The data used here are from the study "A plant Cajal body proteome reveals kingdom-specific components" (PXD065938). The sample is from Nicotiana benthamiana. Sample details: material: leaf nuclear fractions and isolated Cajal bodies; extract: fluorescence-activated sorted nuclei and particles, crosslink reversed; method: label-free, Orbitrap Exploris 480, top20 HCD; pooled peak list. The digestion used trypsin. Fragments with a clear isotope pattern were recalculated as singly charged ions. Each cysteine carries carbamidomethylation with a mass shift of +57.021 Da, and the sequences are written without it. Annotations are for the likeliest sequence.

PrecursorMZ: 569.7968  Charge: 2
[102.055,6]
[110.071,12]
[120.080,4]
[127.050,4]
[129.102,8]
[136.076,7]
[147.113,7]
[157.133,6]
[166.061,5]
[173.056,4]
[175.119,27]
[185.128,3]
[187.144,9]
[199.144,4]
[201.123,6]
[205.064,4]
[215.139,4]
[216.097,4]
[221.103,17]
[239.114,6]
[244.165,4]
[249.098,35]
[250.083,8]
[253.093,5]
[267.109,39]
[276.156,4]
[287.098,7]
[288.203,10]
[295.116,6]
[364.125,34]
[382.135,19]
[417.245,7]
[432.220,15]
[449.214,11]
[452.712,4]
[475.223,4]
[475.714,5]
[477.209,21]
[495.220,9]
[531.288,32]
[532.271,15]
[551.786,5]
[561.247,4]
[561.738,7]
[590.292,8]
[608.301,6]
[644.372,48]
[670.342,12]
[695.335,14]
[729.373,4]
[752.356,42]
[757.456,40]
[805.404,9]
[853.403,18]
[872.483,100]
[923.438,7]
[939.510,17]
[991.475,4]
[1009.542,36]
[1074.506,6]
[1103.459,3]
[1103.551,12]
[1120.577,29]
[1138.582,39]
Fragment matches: 175.119 = y1+ +R | 432.220 = y3+ +QE | 531.288 = y4+ +V | 644.372 = y5+ +L | 757.456 = y6+ +L | 872.483 = y7+ +D | 1009.542 = y8+ +H | 267.109 = b2+ +EH | 382.135 = b3+ +D | 495.220 = b4+ +L | 608.301 = b5+ +L | 249.098 = b2-H2O+ | 364.125 = b3-H2O+ | 477.209 = b4-H2O+ | 590.292 = b5-H2O+ | 102.055 = a1+ | 239.114 = a2+ | 1138.582 = parent+ | 253.093 = internal HD | 110.071 = Imm-H
Hits:
* EHDLLVQER 99%
Mods: none
Formula: C48H79N15O17
Monoisotopic mass: 1137.5778 Da
Precursor error: +1.1 ppm
Explained intensity: 59%
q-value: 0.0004
Neutral mass: 1137.579 Da
Order not fixed by the main ion series: Q7-E8